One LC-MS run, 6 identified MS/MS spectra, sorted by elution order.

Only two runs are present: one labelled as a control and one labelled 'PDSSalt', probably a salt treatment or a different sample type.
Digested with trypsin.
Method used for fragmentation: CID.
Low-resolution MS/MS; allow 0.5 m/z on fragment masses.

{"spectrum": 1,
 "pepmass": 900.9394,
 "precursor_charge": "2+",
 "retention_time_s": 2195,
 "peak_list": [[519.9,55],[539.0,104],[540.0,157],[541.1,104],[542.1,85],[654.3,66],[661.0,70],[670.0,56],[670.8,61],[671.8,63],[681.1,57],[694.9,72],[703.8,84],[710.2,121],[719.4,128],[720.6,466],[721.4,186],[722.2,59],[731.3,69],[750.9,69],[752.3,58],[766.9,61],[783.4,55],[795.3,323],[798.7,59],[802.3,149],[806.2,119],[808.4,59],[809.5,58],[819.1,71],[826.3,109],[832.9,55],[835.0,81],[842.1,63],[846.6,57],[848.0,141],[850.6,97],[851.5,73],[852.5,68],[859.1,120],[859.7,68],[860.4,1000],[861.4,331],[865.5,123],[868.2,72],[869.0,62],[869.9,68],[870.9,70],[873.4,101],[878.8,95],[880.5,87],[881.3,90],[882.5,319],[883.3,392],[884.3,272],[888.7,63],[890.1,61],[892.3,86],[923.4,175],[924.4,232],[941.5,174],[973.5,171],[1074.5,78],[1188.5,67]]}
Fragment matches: 860.4 -> y8, 973.5 -> y9, 1074.5 -> y10, 1188.5 -> y11, 865.5 -> y17^2, 941.5 -> b10, 710.2 -> b8-NH3, 923.4 -> b10-H2O, 924.4 -> b10-NH3, 861.4 -> y8 M+1
Potential peptides:
- AVGAAENNTLPSEATAER	good, 90%
Modifications: none
Calculated mass: 1799.8650 Da
Precursor error: -0.4 ppm
Explained intensity: 30%
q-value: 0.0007

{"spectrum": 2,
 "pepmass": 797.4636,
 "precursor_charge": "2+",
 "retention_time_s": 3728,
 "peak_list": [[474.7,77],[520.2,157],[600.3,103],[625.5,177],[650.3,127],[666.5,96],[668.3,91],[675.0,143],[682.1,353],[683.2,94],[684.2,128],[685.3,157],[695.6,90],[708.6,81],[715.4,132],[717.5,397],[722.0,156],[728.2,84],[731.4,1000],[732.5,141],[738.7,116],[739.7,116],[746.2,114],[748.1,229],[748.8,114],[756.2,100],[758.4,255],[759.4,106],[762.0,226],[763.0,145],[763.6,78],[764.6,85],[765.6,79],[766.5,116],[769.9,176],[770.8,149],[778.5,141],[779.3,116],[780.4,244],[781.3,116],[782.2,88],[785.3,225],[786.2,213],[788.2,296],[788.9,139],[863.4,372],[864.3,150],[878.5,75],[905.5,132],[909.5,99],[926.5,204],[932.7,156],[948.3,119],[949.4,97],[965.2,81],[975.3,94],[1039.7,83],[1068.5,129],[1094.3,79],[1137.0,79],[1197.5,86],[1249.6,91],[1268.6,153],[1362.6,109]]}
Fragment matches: 685.3 -> y7, 926.5 -> y10, 1039.7 -> y11, 1197.5 -> y13, 1268.6 -> y14, 748.1 -> y16^2, 668.3 -> b7, 909.5 -> b10, 780.4 -> y8-H2O, 650.3 -> b7-H2O, 781.3 -> y8-H2O M+1
Potential peptides:
- VPEAGTLGALPAASLVK	good, 90%
Modifications: none
Calculated mass: 1592.9138 Da
Precursor error: -0.7 ppm
Explained intensity: 16%
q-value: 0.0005

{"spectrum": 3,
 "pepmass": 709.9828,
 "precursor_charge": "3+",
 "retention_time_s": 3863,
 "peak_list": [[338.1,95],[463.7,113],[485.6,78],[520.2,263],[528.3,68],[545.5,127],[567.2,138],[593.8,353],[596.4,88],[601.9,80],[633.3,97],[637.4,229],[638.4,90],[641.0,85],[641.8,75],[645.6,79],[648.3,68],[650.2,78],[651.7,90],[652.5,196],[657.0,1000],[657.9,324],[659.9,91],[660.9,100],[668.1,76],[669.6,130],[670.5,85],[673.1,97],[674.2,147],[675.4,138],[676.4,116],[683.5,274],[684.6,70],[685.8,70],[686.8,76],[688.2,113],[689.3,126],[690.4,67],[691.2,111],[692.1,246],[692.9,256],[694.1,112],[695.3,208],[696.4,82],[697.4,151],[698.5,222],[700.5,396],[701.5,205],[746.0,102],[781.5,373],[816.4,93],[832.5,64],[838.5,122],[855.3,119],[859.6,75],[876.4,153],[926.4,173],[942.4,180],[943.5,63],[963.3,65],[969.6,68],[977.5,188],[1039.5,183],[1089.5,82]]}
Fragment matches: 338.1 -> y2, 567.2 -> y4, 695.3 -> y6, 855.3 -> y7, 942.4 -> y8, 1089.5 -> y9, 545.5 -> y9^2, 601.9 -> y10^2, 528.3 -> b4, 926.4 -> b7, 463.7 -> b7^2, 1039.5 -> b8, 520.2 -> b8^2, 593.8 -> b9^2, 637.4 -> b10^2, 746.0 -> b12^2, 781.5 -> b13^2, 838.5 -> b14^2, 977.5 -> b16^2, 685.8 -> y11-H2O^2, 696.4 -> y6 M+1, 943.5 -> y8 M+1
Potential peptides:
- HIYNPDWLFSC(cam)GANDYR	firm, 99%
Modifications: carbamidomethylation on C11
Calculated mass: 2126.9269 Da
Precursor error: -0.1 ppm
Explained intensity: 35%
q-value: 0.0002

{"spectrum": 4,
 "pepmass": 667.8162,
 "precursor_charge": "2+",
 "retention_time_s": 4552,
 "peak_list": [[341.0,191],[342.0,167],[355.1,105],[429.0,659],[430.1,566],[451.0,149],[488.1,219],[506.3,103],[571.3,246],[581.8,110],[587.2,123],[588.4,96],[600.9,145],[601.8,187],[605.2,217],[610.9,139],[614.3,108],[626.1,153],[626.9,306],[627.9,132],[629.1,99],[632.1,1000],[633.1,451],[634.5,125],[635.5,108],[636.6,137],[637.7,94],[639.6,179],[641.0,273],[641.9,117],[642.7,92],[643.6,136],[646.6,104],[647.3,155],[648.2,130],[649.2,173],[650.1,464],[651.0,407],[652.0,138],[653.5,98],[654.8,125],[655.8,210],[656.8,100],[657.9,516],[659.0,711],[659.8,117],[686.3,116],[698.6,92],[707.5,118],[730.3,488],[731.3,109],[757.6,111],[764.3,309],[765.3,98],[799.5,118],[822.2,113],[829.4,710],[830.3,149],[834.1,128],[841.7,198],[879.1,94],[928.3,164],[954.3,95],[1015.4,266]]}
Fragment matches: 730.3 -> y6, 829.4 -> y7, 928.3 -> y8, 1015.4 -> y9, 581.8 -> y10^2, 506.3 -> b5, 605.2 -> b6, 954.3 -> b9, 488.1 -> b5-H2O, 587.2 -> b6-H2O, 659.0 -> p-H2O^2, 731.3 -> y6 M+1, 830.3 -> y7 M+1
Potential peptides:
- DGFSVVADYFSK	firm, 99%
Modifications: none
Calculated mass: 1333.6190 Da
Precursor error: -0.9 ppm
Explained intensity: 25%
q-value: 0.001

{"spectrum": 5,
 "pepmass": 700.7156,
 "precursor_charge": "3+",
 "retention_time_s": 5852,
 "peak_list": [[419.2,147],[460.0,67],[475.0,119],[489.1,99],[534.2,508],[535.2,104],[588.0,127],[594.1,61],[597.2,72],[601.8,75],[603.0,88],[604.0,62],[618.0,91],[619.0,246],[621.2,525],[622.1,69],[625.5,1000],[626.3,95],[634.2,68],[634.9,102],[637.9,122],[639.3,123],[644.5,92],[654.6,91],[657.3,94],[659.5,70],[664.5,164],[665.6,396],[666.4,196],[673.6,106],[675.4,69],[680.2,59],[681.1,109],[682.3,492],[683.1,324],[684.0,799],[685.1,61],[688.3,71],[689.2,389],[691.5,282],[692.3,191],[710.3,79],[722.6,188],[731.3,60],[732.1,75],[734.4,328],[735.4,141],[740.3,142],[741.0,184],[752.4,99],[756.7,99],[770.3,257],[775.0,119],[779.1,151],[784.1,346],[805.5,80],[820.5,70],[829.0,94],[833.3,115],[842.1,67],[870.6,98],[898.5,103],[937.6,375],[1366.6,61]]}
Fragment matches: 419.2 -> y3, 534.2 -> y4, 621.2 -> y5, 734.4 -> y6, 833.3 -> y7, 601.8 -> y11^2, 665.6 -> y13^2, 722.6 -> y14^2, 779.1 -> y15^2, 657.3 -> b6, 898.5 -> b9, 634.2 -> b13^2, 1366.6 -> b14, 684.0 -> b14^2, 740.3 -> b15^2, 784.1 -> b16^2, 639.3 -> b6-H2O, 752.4 -> b7-H2O, 625.5 -> b13-H2O^2, 775.0 -> b16-H2O^2, 535.2 -> y4 M+1, 622.1 -> y5 M+1, 735.4 -> y6 M+1
Potential peptides:
- EVDSLLLGAAQGLVLSDPFR	good, 90%
Modifications: none
Calculated mass: 2099.1263 Da
Precursor error: -0.6 ppm
Explained intensity: 50%
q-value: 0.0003

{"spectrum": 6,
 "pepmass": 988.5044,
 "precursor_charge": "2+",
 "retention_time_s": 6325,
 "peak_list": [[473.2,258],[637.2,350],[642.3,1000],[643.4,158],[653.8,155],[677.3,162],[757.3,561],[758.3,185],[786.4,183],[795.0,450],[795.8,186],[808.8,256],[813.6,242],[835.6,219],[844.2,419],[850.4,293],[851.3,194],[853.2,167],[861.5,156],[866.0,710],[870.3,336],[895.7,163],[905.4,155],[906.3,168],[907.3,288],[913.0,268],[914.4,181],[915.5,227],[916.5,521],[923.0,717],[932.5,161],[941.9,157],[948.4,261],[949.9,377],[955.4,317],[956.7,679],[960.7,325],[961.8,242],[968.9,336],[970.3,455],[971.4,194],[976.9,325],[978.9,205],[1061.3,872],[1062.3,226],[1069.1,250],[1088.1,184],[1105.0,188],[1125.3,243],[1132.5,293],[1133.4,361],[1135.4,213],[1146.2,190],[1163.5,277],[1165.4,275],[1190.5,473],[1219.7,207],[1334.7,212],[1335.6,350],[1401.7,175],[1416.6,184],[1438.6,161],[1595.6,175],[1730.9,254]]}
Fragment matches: 642.3 -> y6, 757.3 -> y7, 844.2 -> y8, 915.5 -> y9, 1190.5 -> y11, 1416.6 -> y13, 786.4 -> b7, 914.4 -> b8, 1061.3 -> b9, 1132.5 -> b10, 1219.7 -> b11, 643.4 -> y6 M+1, 1062.3 -> b9 M+1
Potential peptides:
- DMVDVLLQFASDPGLEVK	firm, 99%
Modifications: none
Calculated mass: 1974.9972 Da
Precursor error: -1.5 ppm
Explained intensity: 26%
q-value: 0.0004